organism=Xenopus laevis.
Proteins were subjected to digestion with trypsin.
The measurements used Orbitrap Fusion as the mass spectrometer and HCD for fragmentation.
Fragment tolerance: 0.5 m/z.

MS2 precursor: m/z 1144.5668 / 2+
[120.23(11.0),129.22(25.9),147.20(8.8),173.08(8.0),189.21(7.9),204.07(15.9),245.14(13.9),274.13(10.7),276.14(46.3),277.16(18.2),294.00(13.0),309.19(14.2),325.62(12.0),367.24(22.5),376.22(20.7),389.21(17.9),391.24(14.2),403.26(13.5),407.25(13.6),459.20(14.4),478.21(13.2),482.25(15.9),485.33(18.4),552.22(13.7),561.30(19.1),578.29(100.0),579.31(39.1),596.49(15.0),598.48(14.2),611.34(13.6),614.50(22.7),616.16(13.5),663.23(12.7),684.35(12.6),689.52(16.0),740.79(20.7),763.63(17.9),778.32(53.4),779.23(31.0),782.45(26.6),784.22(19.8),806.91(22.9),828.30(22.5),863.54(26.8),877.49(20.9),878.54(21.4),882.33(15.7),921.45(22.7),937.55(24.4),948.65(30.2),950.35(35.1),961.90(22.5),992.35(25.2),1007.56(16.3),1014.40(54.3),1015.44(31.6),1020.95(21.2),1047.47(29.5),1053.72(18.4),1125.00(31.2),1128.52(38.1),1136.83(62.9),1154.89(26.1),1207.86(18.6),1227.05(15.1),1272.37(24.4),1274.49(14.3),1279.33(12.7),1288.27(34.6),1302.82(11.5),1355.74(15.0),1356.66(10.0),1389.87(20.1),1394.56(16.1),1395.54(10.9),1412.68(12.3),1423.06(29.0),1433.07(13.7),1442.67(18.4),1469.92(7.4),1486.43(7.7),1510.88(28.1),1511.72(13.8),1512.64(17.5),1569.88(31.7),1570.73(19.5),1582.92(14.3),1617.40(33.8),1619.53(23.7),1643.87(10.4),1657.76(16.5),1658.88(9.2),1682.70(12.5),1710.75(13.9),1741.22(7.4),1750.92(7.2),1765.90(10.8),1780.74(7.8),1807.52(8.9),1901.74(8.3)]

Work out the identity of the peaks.
y1 at 147.20, y2 at 204.07, y3 at 367.24, y5 at 578.29, y7 at 778.32, y8 at 877.49, y9 at 1014.40, y14 at 1569.88, y17²⁺ at 950.35, b3 at 276.14, b4 at 389.21, b10 at 1047.47, b12 at 1274.49, b14 at 1510.88, b16 at 1710.75, y5-NH3 at 561.30, b2 or y1-H2O at 129.22, imm(F) at 120.23, y5 iso1 at 579.31, y7 iso1 at 779.23, y9 iso1 at 1015.44, b14 iso1 at 1511.72, y14 iso1 at 1570.73

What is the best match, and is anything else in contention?
GAFIDQSQSLNIHVAEPNYGK
Certainty: 0.99